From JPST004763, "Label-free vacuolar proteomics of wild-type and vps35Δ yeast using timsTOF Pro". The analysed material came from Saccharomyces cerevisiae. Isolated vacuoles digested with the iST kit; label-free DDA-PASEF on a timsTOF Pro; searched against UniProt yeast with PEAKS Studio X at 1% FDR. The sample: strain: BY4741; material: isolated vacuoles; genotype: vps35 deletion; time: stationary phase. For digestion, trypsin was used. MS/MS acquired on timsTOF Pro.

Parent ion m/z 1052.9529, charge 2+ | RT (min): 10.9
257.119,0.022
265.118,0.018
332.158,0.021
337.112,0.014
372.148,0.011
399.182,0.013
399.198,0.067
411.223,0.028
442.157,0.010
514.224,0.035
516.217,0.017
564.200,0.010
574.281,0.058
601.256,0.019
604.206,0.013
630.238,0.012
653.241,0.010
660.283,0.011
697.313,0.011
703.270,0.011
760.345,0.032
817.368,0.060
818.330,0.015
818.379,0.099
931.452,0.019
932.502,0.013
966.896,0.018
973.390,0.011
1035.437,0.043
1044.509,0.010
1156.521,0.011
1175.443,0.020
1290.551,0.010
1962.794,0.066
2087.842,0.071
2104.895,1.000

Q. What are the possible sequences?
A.
1. AAQQDSSEDENIGGEYYTK [0.99]

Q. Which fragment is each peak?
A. 372.148 internal QQD; 399.198 b4; 411.223 y3; 514.224 b5; 574.281 y4; 601.256 b6; 760.345 y6; 817.368 y7; 973.390 y17-NH3++; 1044.509 y9; 1156.521 y10-NH3; 1175.443 b11; 1962.794 y17; 2104.895 prec

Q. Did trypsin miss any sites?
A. Missed cleavages: none.

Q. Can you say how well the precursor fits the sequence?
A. The calculated m/z is 1052.9507, so the error is +2.1 ppm.

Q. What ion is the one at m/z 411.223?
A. Ion y3 is the peak at m/z 411.223: the last 3 residues (YTK), charge 1+.

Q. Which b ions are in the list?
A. b4, b5, b6 and b11.